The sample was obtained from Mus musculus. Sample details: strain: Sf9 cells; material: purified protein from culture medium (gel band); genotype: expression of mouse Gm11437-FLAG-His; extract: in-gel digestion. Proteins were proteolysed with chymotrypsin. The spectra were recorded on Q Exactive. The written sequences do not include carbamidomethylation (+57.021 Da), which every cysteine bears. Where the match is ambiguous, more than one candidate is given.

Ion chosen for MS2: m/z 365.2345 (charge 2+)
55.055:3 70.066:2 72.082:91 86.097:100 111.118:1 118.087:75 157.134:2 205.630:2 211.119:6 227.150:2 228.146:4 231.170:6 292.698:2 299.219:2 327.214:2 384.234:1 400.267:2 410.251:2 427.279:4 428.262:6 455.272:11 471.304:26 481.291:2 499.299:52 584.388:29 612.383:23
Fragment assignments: 118.09 (y1), 231.17 (y2), 228.15 (b2), 327.21 (b3), 428.26 (b4), 499.30 (b5), 612.38 (b6), 211.12 (b2-17), 410.25 (b4-18), 205.63 (b4-18^2), 481.29 (b5-18), 299.22 (a3), 400.27 (a4), 471.30 (a5), 584.39 (a6), 72.08 (immonium V), 86.10 (immonium L/I)
Match: ARVTALV
Conf.: firm, 99%
Monoisotopic mass: 728.4545 Da | Mass error: -0.0 ppm | Bond coverage: 5 of 6 | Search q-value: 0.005 | Source protein: Chymotrypsinogen A (P00766) | Residues: 229-235 | Organism: Bos taurus | Neutral mass: 728.454 Da | Specificity: one end was not made by the enzyme